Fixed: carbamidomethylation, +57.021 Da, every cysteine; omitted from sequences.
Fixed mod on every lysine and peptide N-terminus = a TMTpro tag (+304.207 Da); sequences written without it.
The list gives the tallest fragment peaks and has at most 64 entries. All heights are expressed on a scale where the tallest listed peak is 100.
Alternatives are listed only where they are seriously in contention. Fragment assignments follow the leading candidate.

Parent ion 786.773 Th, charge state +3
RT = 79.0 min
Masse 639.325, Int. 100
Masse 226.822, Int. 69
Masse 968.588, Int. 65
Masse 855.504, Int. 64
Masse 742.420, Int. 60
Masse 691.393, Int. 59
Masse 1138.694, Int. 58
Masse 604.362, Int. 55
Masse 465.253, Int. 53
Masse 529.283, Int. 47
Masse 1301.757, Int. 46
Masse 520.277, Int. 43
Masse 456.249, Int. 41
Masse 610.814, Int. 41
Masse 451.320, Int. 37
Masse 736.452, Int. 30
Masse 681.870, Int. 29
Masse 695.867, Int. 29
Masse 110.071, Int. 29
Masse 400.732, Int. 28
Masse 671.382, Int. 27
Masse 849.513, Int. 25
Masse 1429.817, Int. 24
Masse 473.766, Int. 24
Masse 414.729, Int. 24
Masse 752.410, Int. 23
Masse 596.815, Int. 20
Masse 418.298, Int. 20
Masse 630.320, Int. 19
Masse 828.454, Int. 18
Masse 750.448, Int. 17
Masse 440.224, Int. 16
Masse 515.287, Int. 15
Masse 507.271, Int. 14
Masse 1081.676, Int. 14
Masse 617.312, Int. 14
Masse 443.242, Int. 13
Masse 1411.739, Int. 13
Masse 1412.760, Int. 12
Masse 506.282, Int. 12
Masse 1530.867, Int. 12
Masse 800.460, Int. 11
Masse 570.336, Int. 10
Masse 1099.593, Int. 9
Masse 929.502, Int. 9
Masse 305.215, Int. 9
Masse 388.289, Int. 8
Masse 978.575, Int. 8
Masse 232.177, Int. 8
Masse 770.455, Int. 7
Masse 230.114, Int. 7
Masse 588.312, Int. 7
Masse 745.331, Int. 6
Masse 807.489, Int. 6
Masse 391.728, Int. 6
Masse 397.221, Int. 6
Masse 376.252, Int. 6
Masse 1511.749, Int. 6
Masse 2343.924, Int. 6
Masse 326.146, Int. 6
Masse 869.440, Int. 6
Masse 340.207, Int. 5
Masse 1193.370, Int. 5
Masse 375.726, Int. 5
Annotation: 639.325 = b9 2+ | 968.588 = y9 | 855.504 = y8 | 742.420 = y7 | 691.393 = b4 | 1138.694 = y11 | 604.362 = b3 | 465.253 = b6 2+ | 529.283 = b7 2+ | 1301.757 = y12 | 520.277 = b7-H2O 2+ | 456.249 = b6-H2O 2+ | 610.814 = b8 2+ | 695.867 = b10 2+ | 110.071 = immonium H | 671.382 = y6 | 1429.817 = y13 | 414.729 = b5 2+ | 752.410 = b11 2+ | 418.298 = b1 | 630.320 = b9-H2O 2+ | 828.454 = b5 | 440.224 = y4-NH3 | 1081.676 = y10 | 1530.867 = y14 | 800.460 = a5 | 570.336 = y5 | 929.502 = b6 | 305.215 = whole tag | 230.114 = internal-TQ | 326.146 = internal-SHT
Peptide call: LADSHTQYGILLATLPQGR
Assignment confidence: 99%
Lower-ranked matches: none found
PTMs: only the fixed ones; Monoisotopic mass: 2357.3028 Da; Intensity explained: 68%; Cleavages seen: 13 of 18; Measured neutral mass: 2357.297 Da; Order not shown by the fragments: A2-D3, L15-R19
Likely also present: VFQAVQNTDLMAPSTK, charge 3, m/z 786.77; its peaks: 451.320 = y1 | 736.452 = y4 | 750.448 = b4 | 807.489 = y5 | 849.513 = b5

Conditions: The proteins were cleaved with trypsin. What were the spectra measured on? Orbitrap Fusion Lumos.